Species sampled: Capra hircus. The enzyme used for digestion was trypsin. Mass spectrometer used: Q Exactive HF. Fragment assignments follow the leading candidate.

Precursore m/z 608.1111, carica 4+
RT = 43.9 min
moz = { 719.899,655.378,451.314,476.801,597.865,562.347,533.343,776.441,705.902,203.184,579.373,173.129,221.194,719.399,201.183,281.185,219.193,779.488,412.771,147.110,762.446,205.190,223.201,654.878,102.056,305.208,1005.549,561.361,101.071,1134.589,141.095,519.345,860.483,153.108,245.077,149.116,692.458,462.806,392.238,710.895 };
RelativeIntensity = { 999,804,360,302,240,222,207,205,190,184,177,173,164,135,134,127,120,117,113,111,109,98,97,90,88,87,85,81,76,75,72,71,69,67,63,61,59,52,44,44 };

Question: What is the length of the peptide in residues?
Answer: Length: 13 residues.

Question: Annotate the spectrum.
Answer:
y1 451.31
y2 579.37
y3 692.46
y4 779.49
b1 392.24
b2++ 412.77
b3++ 476.80
b4++ 533.34
b5++ 597.87
b6++ 655.38
b7++ 719.90
b8++ 776.44
y2-H2O 561.36
y2-NH3 562.35
b7-H2O++ 710.90
b10-H2O++ 860.48
internal ED 245.08
Q immonium 101.07

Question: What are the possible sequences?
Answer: (itraq8)-SK(itraq8)QLEDELVSLQK(itraq8)
Reliability: very strong
Could also be: -

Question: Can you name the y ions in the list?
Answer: y1, y2, y3 and y4.

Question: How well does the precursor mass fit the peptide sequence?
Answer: m/z (calc) = 608.1149; error = -6.3 ppm.

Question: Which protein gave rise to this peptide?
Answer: Tropomyosin 1 (TPM1, A0A452FD11), residues 36 to 48 (not unique: other genes encoding it, 2).